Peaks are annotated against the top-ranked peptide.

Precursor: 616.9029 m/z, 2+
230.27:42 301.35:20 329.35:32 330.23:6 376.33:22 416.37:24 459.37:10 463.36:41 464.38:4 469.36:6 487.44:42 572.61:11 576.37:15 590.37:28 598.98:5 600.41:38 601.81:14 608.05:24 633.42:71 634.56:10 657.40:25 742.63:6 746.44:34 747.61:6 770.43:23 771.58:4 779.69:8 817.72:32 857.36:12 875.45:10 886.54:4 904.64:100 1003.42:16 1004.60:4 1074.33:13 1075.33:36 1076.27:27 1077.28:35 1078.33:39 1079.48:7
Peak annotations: 376.33: y1 +K(tmt), 463.36: y2 +S, 576.37: y3 +L, 633.42: y4 +G, 746.44: y5 +L, 817.72: y6 +A, 904.64: y7 +S, 329.35: b1 +(tmt)-V, 416.37: b2 +S, 487.44: b3 +A, 600.41: b4 +L, 657.40: b5 +G, 770.43: b6 +L, 857.36: b7 +S, 886.54: y7-H2O, 469.36: b3-H2O, 301.35: a1, 459.37: a3, 742.63: a6, 608.05: precursor-H2O++, 464.38: y2 isotope, 634.56: y4 isotope, 747.61: y5 isotope, 771.58: b6 isotope
Putative peptide: (tmt)-VSALGLSK(tmt), 0.99
Chemical formula: C50[13C]8H103N11[15N]2O15; Calculated mass: 1231.7906 Da; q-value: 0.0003; From protein: Inactive tyrosine-protein kinase 7 (PTK7, Q13308); Protein positions: 946-953; Protein's organism: Homo sapiens; Precursor neutral mass: 1231.791 Da

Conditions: The sample was obtained from Homo sapiens. The peptides result from digestion with trypsin. Fragment spectra were generated by CID and measured on Orbitrap Fusion. Fragments were measured at unit resolution, so match them within 0.5 m/z.